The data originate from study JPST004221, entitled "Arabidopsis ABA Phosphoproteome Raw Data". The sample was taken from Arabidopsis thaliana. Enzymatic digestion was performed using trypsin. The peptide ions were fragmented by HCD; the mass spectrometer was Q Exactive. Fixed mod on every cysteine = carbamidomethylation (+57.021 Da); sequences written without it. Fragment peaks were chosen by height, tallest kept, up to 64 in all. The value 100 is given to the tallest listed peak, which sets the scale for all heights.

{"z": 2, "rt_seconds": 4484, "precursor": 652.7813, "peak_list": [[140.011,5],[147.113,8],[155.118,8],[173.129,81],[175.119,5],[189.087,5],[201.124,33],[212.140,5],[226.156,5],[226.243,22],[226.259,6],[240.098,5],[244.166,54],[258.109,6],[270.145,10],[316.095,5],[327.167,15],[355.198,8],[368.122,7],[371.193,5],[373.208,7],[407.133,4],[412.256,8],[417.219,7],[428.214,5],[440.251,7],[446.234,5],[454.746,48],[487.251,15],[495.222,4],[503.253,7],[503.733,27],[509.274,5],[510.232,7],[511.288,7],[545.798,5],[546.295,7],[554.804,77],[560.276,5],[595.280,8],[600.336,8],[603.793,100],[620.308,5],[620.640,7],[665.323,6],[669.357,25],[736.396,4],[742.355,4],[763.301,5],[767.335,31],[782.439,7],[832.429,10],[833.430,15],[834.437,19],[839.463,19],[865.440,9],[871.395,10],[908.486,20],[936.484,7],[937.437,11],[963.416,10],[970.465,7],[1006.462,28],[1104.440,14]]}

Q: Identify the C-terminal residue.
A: Lysine, i.e. K.

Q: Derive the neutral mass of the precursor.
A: Mass (neutral) 1303.548 Da, computed as (m/z − 1.00728) × 2.

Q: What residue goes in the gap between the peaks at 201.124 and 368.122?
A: The step is 166.998; serine (S) with phosphorylation has residue mass 166.998 and matches it.

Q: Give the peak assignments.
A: 147.113 (y(1)), 244.166 (y(2)), 373.208 (y(3)), 487.251 (y(4)), 600.336 (y(5)), 767.335 (y(6)), 937.437 (y(8)), 1104.440 (y(9)), 201.124 (b(2)), 368.122 (b(3)), 226.156 (y(2)-H2O), 355.198 (y(3)-H2O), 669.357 (y(6)-H3PO4), 782.439 (y(7)-H3PO4), 839.463 (y(8)-H3PO4), 1006.462 (y(9)-H3PO4), 503.733 (y(9)-H3PO4(2+)), 560.276 (y(10)-H3PO4(2+)), 270.145 (b(3)-H3PO4), 327.167 (b(4)-H3PO4), 407.133 (b(4)-H2O), 440.251 (b(5)-H3PO4), 963.416 (b(9)-H3PO4), 173.129 (a(2)), 603.793 (prec-H3PO4(2+))

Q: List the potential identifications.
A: SLS[Phospho]GIS[Phospho]LNEPK - 99%